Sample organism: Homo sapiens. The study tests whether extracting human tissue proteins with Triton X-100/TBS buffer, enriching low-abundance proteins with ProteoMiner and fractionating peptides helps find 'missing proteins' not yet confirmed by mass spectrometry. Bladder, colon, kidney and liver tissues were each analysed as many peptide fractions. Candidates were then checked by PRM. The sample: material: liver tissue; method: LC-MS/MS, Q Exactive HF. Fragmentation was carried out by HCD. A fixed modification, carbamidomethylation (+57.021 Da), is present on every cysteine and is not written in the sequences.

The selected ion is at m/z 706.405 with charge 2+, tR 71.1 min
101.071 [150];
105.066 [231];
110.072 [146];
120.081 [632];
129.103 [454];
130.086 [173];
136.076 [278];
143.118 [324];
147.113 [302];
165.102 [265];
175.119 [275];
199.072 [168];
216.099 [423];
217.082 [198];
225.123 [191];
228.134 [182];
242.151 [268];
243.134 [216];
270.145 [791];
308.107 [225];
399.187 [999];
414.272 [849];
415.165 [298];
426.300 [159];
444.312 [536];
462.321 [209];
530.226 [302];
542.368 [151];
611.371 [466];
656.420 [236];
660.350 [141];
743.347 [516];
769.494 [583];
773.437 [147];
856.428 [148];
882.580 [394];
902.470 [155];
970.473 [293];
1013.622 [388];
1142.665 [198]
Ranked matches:
1. [+42.0106]-QVEMILNKPGLK (near certain, 99%)
Monoisotopic mass: 1410.7905 Da
Matched intensity: 47%
Cleavages seen: 7 of 11
Fragment ions:
m/z 147.113: y1
m/z 414.272: y4
m/z 542.368: y5
m/z 769.494: y7
m/z 882.580: y8
m/z 1013.622: y9
m/z 1142.665: y10
m/z 270.145: b2
m/z 399.187: b3
m/z 530.226: b4
m/z 129.103: y1-H2O
m/z 130.086: y1-NH3
m/z 242.151: a2
m/z 228.134: internal LN
m/z 101.071: imm Q